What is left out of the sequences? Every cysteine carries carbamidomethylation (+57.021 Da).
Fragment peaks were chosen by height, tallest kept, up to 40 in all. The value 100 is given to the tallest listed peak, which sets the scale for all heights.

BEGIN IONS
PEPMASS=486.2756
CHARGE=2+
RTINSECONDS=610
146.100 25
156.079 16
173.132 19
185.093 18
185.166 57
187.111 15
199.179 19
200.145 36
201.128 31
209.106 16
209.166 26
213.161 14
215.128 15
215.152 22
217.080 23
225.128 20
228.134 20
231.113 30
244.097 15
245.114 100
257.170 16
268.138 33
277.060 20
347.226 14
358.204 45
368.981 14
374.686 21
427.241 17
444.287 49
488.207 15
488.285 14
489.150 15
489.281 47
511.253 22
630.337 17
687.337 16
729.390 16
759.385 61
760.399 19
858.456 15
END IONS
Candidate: IVEGEPSLK
Assignment confidence: confident, 98%
Elemental formula: C43H74N10O15
Error: +3.2 ppm
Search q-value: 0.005
Measured neutral mass: 970.537 Da
Matched peaks: a2 185.166, b2 213.161, y3 347.226, y4 444.287, y6 630.337, y7 759.385, y8 858.456

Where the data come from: The study profiles the tissue proteome of feline mammary carcinoma to find candidate markers of metastasis and of histological grade and type. Tumour tissues from cats with metastatic and non-metastatic carcinoma, of various grades and types, were analysed by shotgun LC-MS/MS, with control tissues for comparison. Most samples were injected several times. Sample conditions: organism: Felis catus; health: feline mammary carcinoma. Proteins were subjected to digestion with trypsin.